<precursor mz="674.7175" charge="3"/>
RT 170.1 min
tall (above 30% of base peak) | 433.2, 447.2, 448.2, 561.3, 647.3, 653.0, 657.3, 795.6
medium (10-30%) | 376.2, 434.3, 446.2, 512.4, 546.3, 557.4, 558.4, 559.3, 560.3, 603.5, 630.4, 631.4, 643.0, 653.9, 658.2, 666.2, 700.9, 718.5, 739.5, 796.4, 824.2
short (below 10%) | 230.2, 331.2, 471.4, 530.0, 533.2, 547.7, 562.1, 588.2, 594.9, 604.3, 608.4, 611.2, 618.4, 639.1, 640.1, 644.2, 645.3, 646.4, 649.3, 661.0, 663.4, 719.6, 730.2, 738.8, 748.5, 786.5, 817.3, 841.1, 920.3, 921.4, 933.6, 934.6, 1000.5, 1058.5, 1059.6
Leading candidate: [TMT6plex]-TLLPM[Oxidation]TGVM[Oxidation]VGDIGK[TMT6plex]
Confidence in the match: high
Formula: C83[13C]8H158N18[15N]2O26S2
Matched intensity: 36%
Backbone bonds with an ion: 9 of 14
Source protein: Peroxisomal acyl-coenzyme A oxidase 3 (Acox3, Q9EPL9)
Stretches of unproven order: P4-T6, G7-V8, G11-D12
Annotation:
mz,ion
331.2,b1
376.2,y1
433.2,y2
434.3,y2 isotope
471.4,b7-18^2+
530.0,b8^2+
546.3,y3
557.4,b3
558.4,b3 isotope
561.3,y9^2+
603.5,b9^2+
653.0,b10^2+
718.5,y5
719.6,y5 isotope
738.8,b12^2+
786.5,b13-18^2+
795.6,b13^2+
817.3,y6
824.2,b14^2+
1058.5,b8

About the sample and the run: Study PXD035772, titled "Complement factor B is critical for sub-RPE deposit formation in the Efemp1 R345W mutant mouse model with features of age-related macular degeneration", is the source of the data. Taxonomy: Mus musculus. Peptides were produced with trypsin as the protease. The peptide ions were fragmented by CID; the mass spectrometer was Orbitrap Fusion Lumos. Low-resolution MS/MS; allow 0.5 m/z on fragment masses.